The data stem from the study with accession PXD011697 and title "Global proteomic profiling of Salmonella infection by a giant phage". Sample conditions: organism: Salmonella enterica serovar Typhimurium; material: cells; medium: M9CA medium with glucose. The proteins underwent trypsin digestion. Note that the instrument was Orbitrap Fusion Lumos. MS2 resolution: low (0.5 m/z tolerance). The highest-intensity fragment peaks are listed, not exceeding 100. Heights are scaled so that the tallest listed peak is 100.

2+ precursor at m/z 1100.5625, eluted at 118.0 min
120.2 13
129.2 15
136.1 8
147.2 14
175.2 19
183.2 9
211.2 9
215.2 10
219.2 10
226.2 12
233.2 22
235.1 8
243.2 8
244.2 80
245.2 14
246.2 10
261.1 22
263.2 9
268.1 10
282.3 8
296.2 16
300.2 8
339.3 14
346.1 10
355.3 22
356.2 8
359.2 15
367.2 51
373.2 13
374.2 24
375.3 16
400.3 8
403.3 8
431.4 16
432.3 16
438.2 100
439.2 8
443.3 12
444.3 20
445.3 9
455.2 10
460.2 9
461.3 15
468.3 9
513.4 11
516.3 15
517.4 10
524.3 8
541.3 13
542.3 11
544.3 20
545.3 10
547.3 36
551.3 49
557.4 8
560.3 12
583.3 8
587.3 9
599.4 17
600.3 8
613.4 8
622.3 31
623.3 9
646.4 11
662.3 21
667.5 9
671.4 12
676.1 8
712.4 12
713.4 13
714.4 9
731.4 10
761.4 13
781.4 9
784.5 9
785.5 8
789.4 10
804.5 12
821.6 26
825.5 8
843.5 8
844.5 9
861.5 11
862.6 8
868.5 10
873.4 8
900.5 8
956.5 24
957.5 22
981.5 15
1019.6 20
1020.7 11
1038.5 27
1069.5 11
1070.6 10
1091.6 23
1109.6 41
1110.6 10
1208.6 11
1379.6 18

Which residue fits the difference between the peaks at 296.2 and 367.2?
The gap is 71.0, which matches alanine (A), residue mass 71.0.

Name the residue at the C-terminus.
Arginine, symbol R.

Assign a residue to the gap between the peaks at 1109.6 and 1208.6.
That is a gap of 99.0, so it matches valine (V) (residue mass 99.1).

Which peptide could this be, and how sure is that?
{"(pyro)-QIAAALAQAGNVAGGYVDGMLAR": 0.99}

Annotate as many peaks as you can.
immonium Y = 136.1 | y1 = 175.2 | y2 = 246.2 | a3 = 268.1 | b3 = 296.2 | a4 = 339.3 | y3 = 359.2 | b4 = 367.2 | b5 = 438.2 | b5 isotope = 439.2 | y5 = 547.3 | b6 = 551.3 | b7 = 622.3 | b7 isotope = 623.3 | y6 = 662.3 | y7 = 761.4 | b9-17 = 804.5 | b9 = 821.6 | y17^2+ = 825.5 | b10-17 = 861.5 | y9 = 981.5 | y10 = 1038.5 | y11 = 1109.6 | y11 isotope = 1110.6 | y12 = 1208.6 | y14 = 1379.6

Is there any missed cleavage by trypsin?
No, none.